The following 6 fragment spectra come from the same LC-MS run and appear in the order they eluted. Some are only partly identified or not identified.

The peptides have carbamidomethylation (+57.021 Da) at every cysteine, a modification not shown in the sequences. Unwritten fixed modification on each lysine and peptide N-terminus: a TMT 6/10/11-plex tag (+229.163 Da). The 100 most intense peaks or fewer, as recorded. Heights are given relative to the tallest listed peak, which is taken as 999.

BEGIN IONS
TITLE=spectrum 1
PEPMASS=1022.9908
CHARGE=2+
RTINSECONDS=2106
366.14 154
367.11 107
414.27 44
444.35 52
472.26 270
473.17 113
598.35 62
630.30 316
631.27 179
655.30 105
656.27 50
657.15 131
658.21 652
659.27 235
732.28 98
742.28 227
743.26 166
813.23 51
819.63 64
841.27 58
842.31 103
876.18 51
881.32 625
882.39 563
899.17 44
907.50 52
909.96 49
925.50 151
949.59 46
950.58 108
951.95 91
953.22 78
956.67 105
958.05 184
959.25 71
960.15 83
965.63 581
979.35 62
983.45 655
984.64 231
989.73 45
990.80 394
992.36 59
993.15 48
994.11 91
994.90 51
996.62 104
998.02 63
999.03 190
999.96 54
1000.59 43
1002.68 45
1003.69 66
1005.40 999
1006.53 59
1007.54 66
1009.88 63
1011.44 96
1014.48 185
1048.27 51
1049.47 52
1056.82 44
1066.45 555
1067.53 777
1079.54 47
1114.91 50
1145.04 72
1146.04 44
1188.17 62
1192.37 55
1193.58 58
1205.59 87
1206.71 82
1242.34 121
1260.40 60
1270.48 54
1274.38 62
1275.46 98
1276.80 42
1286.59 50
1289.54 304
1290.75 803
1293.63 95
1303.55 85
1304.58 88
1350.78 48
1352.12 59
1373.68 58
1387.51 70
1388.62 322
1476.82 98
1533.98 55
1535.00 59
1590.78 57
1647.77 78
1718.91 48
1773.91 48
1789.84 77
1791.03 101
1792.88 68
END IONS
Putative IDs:
1) AGNWPGS(+79.97)PQVSGPSPAAR (99%)
Source protein: Mediator of RNA polymerase II transcription subunit 14 (MED14, O60244)
Precursor neutral mass: 2043.967 Da
Peak annotations: y4 414.27, y6 598.35, y7 655.30, y8 742.28, y9 841.27, y11 1066.45, y14 1387.51, b3 472.26, b4 658.21, b7 979.35, b10 1303.55, y11-NH3 1049.47, y13-H3PO4 1192.37, y14-H3PO4 1289.54, b7-H3PO4 881.32, b10-H3PO4 1205.59, b10-NH3 1286.59, a4 630.30, b3 13C 473.17, y7 13C 656.27, b4 13C 659.27, b10-H3PO4 13C 1206.71

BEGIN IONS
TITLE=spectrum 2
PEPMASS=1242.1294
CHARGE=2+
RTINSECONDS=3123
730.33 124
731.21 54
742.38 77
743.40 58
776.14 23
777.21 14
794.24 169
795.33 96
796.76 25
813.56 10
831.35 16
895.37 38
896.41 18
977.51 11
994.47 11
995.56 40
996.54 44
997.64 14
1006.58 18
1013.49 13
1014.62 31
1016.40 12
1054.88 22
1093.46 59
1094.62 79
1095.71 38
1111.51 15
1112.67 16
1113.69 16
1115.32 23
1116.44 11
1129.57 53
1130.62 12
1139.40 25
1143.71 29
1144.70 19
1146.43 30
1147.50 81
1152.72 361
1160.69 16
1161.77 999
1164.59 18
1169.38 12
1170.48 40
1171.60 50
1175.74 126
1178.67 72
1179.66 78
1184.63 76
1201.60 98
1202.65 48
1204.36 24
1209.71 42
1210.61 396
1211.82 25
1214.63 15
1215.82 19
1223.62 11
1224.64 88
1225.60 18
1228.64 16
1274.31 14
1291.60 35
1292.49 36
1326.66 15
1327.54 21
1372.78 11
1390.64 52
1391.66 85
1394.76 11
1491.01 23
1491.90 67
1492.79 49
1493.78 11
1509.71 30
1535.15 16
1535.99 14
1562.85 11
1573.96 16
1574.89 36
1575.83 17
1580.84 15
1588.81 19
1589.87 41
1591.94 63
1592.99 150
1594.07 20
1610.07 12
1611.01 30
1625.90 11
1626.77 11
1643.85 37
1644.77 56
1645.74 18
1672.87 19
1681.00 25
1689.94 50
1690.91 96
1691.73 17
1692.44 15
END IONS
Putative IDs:
1) SM(+15.99)GTGDTPGLEVPSS(+79.97)PLRK (90%)
2) SM(+15.99)GTGDTPGLEVPS(+79.97)SPLRK (5%)
Too few site-determining ions to place the modification firmly.
Source protein: Zinc finger C3HC-type protein 1 (ZC3HC1, Q86WB0)
Precursor neutral mass: 2482.244 Da
Peak annotations (top candidate): y4 742.38, y6 996.54, y7 1093.46, y13 1689.94, b6 794.24, b7 895.37, b11 1291.60, b12 1390.64, y7-H3PO4 995.56, y8-H3PO4 1094.62, y9-H3PO4 1223.62, y13-H3PO4 1591.94, b6-H2O 776.14, b15-H3PO4 1643.85, b6-H2O 13C 777.21, b6 13C 795.33, b7 13C 896.41, y6 13C 997.64, y8-H3PO4 13C 1095.71, b11 13C 1292.49

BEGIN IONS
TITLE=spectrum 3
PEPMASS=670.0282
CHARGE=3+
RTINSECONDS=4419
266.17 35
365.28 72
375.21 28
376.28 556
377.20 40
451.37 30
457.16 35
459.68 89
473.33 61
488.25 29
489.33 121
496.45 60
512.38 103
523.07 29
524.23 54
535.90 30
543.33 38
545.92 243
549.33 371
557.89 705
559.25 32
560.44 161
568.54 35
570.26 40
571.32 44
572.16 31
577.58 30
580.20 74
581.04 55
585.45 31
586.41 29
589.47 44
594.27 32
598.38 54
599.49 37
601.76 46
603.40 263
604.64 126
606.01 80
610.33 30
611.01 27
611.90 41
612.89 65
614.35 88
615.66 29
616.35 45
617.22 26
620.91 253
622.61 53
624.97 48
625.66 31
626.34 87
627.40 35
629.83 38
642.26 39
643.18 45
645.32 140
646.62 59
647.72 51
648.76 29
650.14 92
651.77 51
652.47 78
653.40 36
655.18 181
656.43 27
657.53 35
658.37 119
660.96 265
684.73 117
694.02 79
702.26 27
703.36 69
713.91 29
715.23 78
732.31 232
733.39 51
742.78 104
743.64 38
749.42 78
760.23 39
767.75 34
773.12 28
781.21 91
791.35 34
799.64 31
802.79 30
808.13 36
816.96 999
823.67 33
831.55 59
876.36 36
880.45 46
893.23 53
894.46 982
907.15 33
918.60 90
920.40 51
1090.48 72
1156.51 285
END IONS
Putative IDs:
1) ASS(+79.97)PELPVSVENIK (70%)
2) AS(+79.97)SPELPVSVENIK (25%)
Too few site-determining ions to place the modification firmly.
Source protein: Lethal(3)malignant brain tumor-like protein 2 (L3MBTL2, Q969R5)
Precursor neutral mass: 2007.063 Da
Peak annotations (top candidate): y1 376.28, y2 489.33, y3 603.40, y4 732.31, y5 831.55, y6 918.60, y6++ 459.68, y8++ 557.89, y9++ 614.35, b5 781.21, b6 894.46, b8 1090.48, b8++ 545.92, b13++ 816.96, b6-H2O 876.36, y8-H2O++ or y8-NH3++ 549.33, y1 13C 377.20, y4 13C 733.39

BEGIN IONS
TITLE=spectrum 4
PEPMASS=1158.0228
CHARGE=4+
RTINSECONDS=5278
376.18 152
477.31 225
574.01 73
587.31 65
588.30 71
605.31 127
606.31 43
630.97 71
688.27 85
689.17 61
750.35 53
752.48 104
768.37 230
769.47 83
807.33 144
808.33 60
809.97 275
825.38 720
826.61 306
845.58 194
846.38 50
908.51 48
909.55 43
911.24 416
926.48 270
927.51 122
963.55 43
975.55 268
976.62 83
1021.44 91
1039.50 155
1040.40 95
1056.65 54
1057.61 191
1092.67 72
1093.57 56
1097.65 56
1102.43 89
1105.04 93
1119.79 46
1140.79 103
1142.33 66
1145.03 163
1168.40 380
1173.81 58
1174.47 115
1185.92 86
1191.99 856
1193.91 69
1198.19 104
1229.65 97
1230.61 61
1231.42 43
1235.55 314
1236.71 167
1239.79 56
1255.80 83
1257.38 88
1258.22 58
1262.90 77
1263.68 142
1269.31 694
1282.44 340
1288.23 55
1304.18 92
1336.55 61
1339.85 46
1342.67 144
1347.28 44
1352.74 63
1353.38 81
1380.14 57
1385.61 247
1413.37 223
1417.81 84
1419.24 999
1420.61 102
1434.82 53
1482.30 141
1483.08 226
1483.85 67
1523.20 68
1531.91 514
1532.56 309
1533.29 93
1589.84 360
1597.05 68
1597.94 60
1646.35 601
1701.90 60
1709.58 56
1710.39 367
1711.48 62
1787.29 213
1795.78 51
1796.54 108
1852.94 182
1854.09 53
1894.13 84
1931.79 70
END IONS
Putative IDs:
1) KGELMENDQDAMEYS(+79.97)S(+79.97)EEEEVDLQTALTGYQTK (70%)
2) KGELMENDQDAMEY(+79.97)SS(+79.97)EEEEVDLQTALTGYQTK (15%)
3) KGELMENDQDAMEY(+79.97)S(+79.97)SEEEEVDLQTALTGYQTK (10%)
Too few site-determining ions to place the modification firmly.
Source protein: Probable ATP-dependent RNA helicase DDX46 (DDX46, Q7L014)
Precursor neutral mass: 4628.062 Da
Peak annotations (top candidate): y1 376.18, y2 477.31, y3 605.31, y4 768.37, y5 825.38, y6 926.48, y7 1039.50, y10 1339.85, b6++ 574.01, b7++ 630.97, b8++ 688.27, b9++ 752.48, b10++ 809.97, b11++ 845.58, b12++ 911.24, b13++ 975.55, b15++ 1140.79, b18++ 1353.38, b19++ 1417.81, b20++ 1482.30, b21++ 1531.91, b24++ 1709.58, y3-NH3 588.30, y4-H2O 750.35, y5-H2O 807.33, y6-H2O 908.51, y11-H2O 1434.82, b17-H3PO4++ 1239.79, b18-H3PO4++ 1304.18, b21-H3PO4++ 1483.08, b23-H3PO4++ 1597.05, y4 13C 769.47, y6 13C 927.51, y7 13C 1040.40

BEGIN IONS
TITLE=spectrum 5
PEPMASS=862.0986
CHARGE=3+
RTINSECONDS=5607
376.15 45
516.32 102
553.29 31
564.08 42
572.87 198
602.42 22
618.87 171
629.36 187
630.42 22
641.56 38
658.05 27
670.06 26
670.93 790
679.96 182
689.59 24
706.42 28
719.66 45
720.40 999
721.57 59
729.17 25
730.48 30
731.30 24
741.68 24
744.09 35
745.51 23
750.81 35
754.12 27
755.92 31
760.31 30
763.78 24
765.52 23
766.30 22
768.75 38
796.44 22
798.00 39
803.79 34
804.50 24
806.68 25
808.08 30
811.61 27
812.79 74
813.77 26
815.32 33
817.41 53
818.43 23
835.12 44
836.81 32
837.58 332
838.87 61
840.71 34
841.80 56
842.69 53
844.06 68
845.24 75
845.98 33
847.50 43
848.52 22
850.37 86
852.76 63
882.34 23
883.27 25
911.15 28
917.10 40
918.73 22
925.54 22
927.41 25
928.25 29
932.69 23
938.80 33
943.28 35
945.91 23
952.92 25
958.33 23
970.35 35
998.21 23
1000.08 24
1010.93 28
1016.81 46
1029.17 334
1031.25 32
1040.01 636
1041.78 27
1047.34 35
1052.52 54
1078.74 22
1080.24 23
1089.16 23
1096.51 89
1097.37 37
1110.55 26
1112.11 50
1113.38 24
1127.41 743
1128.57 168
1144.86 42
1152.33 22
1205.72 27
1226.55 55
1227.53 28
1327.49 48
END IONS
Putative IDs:
1) HSLYTAELITVPFDSES(+79.97)PIR (90%)
2) HSLYTAELITVPFDS(+79.97)ESPIR (10%)
Too few site-determining ions to place the modification firmly.
Source protein: ATPase family AAA domain-containing protein 5 (ATAD5, Q96QE3)
Precursor neutral mass: 2583.274 Da
Peak annotations (top candidate): y7 883.27, y9 1127.41, y10 1226.55, y11 1327.49, b4 730.48, b7++ 516.32, b8++ 572.87, b9++ 629.36, b10++ 679.96, b10-H2O++ 670.93, b11-H2O++ or y12++ 720.40, y9 13C 1128.57, y10 13C 1227.53

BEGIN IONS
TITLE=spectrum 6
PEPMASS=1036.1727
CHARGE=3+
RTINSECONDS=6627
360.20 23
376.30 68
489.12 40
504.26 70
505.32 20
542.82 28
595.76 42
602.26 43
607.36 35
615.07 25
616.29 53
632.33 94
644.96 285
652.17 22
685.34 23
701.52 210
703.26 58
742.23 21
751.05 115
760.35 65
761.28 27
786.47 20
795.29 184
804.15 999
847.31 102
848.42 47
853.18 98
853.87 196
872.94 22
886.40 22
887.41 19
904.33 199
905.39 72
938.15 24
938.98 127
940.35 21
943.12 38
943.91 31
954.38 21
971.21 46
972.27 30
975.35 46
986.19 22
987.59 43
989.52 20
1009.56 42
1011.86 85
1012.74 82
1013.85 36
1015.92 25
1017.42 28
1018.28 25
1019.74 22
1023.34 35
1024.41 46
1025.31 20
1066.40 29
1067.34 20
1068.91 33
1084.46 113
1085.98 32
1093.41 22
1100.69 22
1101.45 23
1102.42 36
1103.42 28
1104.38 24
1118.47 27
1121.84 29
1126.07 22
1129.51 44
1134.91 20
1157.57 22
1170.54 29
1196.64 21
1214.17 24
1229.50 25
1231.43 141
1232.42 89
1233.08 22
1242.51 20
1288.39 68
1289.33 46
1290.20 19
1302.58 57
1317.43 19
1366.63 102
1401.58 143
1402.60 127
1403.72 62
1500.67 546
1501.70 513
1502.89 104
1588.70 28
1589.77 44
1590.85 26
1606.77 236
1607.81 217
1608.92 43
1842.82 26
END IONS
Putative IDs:
1) S(+79.97)ESNEDLFGLVPFDEITGSQQQK (55%)
2) SES(+79.97)NEDLFGLVPFDEITGSQQQK (45%)
Too few site-determining ions to place the modification firmly.
Source protein: BMP-2-inducible protein kinase (BMP2K, Q9NSY1)
Precursor neutral mass: 3105.496 Da
Peak annotations (top candidate): y1 376.30, y2 504.26, y3 632.33, y4 760.35, y5 847.31, y6 904.33, y12 1606.77, y12++ 804.15, y13++ 853.87, y15++ 938.98, y16++ 1011.86, y18++ 1126.07, b6 971.21, b7 1084.46, b8 1231.43, b9 1288.39, b9++ 644.96, b10 1401.58, b11 1500.67, b11++ 751.05, b13++ 872.94, y6-H2O 886.40, y7-H2O 987.59, y12-NH3 1589.77, b7-H2O 1066.40, y12-NH3++ or y12-H2O++ 795.29, y2 13C 505.32, y4 13C 761.28, y5 13C 848.42, y6 13C 905.39, b6 13C 972.27, b8 13C 1232.42, b9 13C 1289.33, b10 13C 1402.60, b11 13C 1501.70, y12-NH3 13C 1590.85, y12 13C 1607.81

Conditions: In terms of species, the sample is from Homo sapiens. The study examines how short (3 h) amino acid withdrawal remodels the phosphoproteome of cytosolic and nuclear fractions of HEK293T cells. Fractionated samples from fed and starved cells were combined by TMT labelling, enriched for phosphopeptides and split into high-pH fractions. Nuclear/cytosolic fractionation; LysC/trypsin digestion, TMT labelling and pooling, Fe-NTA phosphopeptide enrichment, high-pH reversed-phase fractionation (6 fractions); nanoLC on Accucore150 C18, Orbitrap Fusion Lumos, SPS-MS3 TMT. Recorded for this sample: strain: HEK293T; material: cells; extract: phosphopeptide enrichment (Fe-NTA); fraction: 6. Proteolysis was carried out with trypsin. Peptides were fragmented with CID and the spectra were recorded on Orbitrap Fusion Lumos. The fragment scans are low resolution (about ±0.5 m/z).